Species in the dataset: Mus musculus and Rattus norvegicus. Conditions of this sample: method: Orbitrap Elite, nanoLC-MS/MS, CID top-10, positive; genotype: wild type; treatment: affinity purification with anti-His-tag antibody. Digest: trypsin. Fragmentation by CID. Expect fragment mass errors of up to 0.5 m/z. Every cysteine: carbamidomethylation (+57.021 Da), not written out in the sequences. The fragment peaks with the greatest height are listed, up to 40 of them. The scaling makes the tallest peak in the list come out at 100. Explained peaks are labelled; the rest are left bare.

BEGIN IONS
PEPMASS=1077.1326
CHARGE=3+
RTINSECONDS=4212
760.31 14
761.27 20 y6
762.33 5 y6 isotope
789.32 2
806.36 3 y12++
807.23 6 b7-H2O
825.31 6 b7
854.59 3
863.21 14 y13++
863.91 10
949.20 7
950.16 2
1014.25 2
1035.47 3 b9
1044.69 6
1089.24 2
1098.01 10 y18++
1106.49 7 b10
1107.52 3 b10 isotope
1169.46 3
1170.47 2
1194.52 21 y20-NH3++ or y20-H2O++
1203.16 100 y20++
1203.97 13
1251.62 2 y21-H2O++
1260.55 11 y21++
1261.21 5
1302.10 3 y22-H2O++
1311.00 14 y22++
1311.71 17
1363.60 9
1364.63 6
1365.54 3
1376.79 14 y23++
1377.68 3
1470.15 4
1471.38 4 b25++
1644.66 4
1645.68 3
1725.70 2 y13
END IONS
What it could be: {"FGSWMTDPLAPEGDNRVWYMDGYHN[Deamidated]NR": 0.45, "FGSWMTDPLAPEGDNRVWYMDGYHNN[Deamidated]R": 0.25, "FGSWMTDPLAPEGDN[Deamidated]RVWYMDGYHNNR": 0.15, "other": 0.15}